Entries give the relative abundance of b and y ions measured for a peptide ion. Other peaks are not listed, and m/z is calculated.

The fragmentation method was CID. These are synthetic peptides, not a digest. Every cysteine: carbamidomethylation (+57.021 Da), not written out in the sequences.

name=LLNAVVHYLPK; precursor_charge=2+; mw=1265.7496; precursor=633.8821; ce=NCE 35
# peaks
227.1754  7% (b(2))
244.1656  29% (y(2))
341.2183  9% (b(3))
357.2496  12% (y(3))
412.2554  15% (b(4))
428.2580  5% (y(7)²⁺)
463.7766  2% (y(8)²⁺)
511.3239  14% (b(5))
512.3029  9% (b(9)²⁺)
520.3130  86% (y(4))
560.8293  2% (b(10)²⁺)
577.3400  26% (y(10)²⁺)
610.3923  8% (b(6))
657.3719  43% (y(5))
747.4512  16% (b(7))
756.4403  100% (y(6))
855.5087  52% (y(7))
910.5145  29% (b(8))
926.5458  28% (y(8))
1023.5986  96% (b(9))
1040.5887  48% (y(9))
1120.6514  1% (b(10))

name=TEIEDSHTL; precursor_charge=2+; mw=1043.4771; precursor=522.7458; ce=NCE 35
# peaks
231.0975  58% (b(2))
233.1496  2% (y(2))
344.1816  12% (b(3))
370.2085  3% (y(3))
407.7007  12% (y(7)²⁺)
457.2405  36% (y(4))
473.2242  8% (b(4))
572.2675  16% (y(5))
588.2512  6% (b(5))
701.3101  38% (y(6))
812.3421  3% (b(7))
814.3941  100% (y(7))

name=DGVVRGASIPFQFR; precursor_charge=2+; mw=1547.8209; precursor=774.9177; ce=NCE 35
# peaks
527.2936  1% (b(5))
694.3671  6% (y(5))
717.4042  100% (y(13)²⁺)
742.3842  3% (b(8))
807.4512  1% (y(6))
855.4683  5% (b(9))
894.4832  2% (y(7))
965.5203  1% (y(8))
1022.5418  9% (y(9))
1099.5895  1% (b(11))
1227.6481  1% (b(12))
1374.7164  1% (b(13))

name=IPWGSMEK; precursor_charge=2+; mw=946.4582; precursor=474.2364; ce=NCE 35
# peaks
147.1128  1% (y(1))
211.1441  4% (b(2))
369.1680  7% (y(6)²⁺)
397.2234  2% (b(3))
407.1959  1% (y(3))
417.6944  100% (y(7)²⁺)
551.2494  5% (y(5))
737.3287  24% (y(6))
801.3600  3% (b(7))
834.3815  12% (y(7))

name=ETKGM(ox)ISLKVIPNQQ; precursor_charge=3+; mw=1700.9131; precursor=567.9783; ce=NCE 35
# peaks
275.1350  3% (y(2))
359.1925  1% (b(3))
389.1779  1% (y(3))
470.2847  4% (y(8)²⁺)
486.2307  53% (y(4))
502.7759  4% (b(9)²⁺)
513.8007  6% (y(9)²⁺)
552.3101  9% (b(10)²⁺)
608.8521  95% (b(11)²⁺)
657.3785  4% (b(12)²⁺)
676.3334  2% (b(6))
698.3832  2% (y(6))
714.4000  31% (b(13)²⁺)
778.4293  100% (b(14)²⁺)
786.9425  2% (y(14)²⁺)

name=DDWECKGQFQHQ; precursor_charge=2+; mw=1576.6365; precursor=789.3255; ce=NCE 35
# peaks
284.1353  19% (y(2))
412.1939  5% (y(3))
417.1405  7% (b(3))
417.6580  1% (b(6)²⁺)
516.7376  11% (y(8)²⁺)
546.1830  12% (b(4))
559.2623  15% (y(4))
581.2589  4% (y(9)²⁺)
583.7322  2% (b(9)²⁺)
647.7615  4% (b(10)²⁺)
674.2986  100% (y(10)²⁺)
687.3209  4% (y(5))
706.2137  12% (b(5))
716.2910  55% (b(11)²⁺)
731.8121  53% (y(11)²⁺)
744.3423  50% (y(6))
834.3087  3% (b(6))
872.4373  20% (y(7))
891.3301  6% (b(7))
1019.3887  13% (b(8))
1032.4680  35% (y(8))
1161.5106  9% (y(9))
1166.4572  13% (b(9))
1294.5157  24% (b(10))
1431.5746  8% (b(11))

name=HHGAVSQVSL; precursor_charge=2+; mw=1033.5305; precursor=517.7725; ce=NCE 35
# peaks
219.1339  23% (y(2))
275.1251  4% (b(2))
318.2024  5% (y(3))
359.1750  14% (b(7)²⁺)
403.1837  3% (b(4))
408.7092  51% (b(8)²⁺)
446.2609  2% (y(4))
452.2252  100% (b(9)²⁺)
502.2521  12% (b(5))
533.2930  4% (y(5))
589.2841  3% (b(6))
632.3614  1% (y(6))
717.3427  20% (b(7))
760.4199  2% (y(8))
816.4111  43% (b(8))
903.4431  1% (b(9))